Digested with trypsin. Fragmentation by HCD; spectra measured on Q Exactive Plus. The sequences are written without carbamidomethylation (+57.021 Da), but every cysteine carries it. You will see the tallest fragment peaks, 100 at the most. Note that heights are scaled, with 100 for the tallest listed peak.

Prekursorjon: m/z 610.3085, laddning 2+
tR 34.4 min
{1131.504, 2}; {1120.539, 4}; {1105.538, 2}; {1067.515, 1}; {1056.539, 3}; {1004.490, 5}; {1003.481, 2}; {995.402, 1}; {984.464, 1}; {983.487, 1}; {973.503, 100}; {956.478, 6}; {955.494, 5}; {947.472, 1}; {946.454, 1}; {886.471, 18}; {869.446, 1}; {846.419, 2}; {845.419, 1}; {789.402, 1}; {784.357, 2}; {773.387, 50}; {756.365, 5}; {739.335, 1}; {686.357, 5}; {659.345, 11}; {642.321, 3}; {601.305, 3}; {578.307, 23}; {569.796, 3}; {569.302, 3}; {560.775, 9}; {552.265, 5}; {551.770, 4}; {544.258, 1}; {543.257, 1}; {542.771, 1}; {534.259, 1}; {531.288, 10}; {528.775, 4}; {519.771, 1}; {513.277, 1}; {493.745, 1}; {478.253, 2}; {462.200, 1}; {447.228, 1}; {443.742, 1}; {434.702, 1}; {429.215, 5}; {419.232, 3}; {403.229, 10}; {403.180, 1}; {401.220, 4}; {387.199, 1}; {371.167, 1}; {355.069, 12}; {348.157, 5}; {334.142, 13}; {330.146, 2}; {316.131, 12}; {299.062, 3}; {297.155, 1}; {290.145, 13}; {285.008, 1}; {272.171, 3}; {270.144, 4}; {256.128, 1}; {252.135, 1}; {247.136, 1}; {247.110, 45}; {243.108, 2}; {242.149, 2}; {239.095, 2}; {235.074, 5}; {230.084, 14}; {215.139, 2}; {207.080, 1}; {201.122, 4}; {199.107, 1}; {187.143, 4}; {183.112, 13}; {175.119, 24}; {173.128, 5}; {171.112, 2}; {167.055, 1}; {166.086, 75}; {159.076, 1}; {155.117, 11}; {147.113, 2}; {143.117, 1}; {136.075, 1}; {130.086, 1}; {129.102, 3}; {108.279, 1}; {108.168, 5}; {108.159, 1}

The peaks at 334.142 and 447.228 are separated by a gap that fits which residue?
Between the peaks lies a gap of 113.086, matching leucine or isoleucine (L/I), for which the residue mass is 113.084.

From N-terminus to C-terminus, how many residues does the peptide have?
Its length is 10 residues.

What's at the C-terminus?
The residue is arginine (R).

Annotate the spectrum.
* 175.119 = y1
* 290.145 = y2
* 403.229 = y3
* 531.288 = y4
* 659.345 = y5
* 773.387 = y6
* 387.199 = y6(2+)
* 886.471 = y7
* 443.742 = y7(2+)
* 973.503 = y8
* 1120.539 = y9
* 560.775 = y9(2+)
* 247.110 = b2
* 334.142 = b3
* 447.228 = b4
* 513.277 = y4-18
* 642.321 = y5-17
* 756.365 = y6-17
* 869.446 = y7-17
* 955.494 = y8-18
* 956.478 = y8-17
* 478.253 = y8-18(2+)
* 1056.539 = y9-64
* 528.775 = y9-64(2+)
* 551.770 = y9-18(2+)
* 552.265 = y9-17(2+)
* 183.112 = b2-64
* 270.144 = b3-64
* 316.131 = b3-18
* 429.215 = b4-18
* 543.257 = b5-18
* 419.232 = a4
* 578.307 = precursor-64(2+)
* 601.305 = precursor-18(2+)
* 173.128 = int. SI-28
* 201.122 = int. SI
* 207.080 = int. M[+15.9949]S-28
* 235.074 = int. M[+15.9949]S
* 242.149 = int. QI
* 243.108 = int. NQ
* 330.146 = int. M[+15.9949]SI-18
* 348.157 = int. M[+15.9949]SI
* 371.167 = int. NQQ
* 462.200 = int. M[+15.9949]SIN

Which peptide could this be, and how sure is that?
VM[+15.9949]SINQQIDR [99%]

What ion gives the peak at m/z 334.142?
It is b3 at m/z 334.142: the first 3 residues (VMS), charge 1+.

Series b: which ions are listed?
b2, b3 and b4.